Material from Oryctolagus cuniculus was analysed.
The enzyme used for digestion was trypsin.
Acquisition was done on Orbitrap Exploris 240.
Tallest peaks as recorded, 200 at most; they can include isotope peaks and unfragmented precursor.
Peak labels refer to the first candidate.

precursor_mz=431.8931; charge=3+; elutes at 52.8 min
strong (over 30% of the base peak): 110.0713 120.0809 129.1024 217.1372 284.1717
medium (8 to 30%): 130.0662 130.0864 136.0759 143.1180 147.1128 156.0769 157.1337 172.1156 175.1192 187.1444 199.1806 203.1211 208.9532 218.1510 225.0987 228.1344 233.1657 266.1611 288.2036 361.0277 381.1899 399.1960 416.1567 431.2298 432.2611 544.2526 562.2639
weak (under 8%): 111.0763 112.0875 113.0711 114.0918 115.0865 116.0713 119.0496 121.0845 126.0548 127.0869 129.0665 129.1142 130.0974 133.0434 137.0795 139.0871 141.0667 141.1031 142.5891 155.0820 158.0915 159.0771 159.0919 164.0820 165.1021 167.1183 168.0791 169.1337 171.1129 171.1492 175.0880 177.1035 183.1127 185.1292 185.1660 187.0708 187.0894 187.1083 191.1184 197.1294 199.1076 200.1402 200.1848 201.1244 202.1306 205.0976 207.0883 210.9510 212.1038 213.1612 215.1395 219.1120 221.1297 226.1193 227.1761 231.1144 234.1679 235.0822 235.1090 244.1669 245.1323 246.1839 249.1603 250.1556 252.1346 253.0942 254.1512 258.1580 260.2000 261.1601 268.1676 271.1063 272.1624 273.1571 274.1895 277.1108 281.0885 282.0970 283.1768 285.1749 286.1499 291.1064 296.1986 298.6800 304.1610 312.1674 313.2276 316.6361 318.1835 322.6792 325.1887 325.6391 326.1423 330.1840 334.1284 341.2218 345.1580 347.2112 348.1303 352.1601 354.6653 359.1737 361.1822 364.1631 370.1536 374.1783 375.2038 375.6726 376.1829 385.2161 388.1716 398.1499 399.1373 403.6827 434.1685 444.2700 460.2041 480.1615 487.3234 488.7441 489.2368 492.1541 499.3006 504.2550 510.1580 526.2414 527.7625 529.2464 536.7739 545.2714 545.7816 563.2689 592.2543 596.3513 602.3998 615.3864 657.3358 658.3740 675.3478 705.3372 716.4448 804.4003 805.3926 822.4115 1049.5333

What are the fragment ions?
147.1128: y1 +K, 284.1717: y2 +H, 142.5891: y2^2, 399.1960: y3 +N[Deamidated], 562.2639: y4 +Y, 675.3478: y5 +I, 822.4115: y6 +F, 1049.5333: y9 +GGL, 245.1323: b2 +MI, 359.1737: b4 +GG, 129.1024: y1-18, 130.0864: y1-17, 266.1611: y2-18, 381.1899: y3-18, 544.2526: y4-18, 805.3926: y6-17, 217.1372: a2, 228.1344: internal-IGG, 318.1835: internal-GLF, 375.2038: internal-GGLF, 416.1567: internal-YN[Deamidated]H, 110.0713: H immonium, 120.0809: F immonium, 136.0759: Y immonium, 111.0763: H immonium 13C, 121.0845: F immonium 13C, 137.0795: Y immonium 13C, 285.1749: y2 13C, 563.2689: y4 13C

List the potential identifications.
MIGGLFIYN[Deamidated]HK, probability 99%

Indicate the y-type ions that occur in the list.
y1, y2, y3, y4, y5, y6 and y9.

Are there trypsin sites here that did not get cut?
None.

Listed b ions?
b2 and b4.

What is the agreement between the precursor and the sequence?
theoretical_mz=431.8935; error=-1.0 ppm.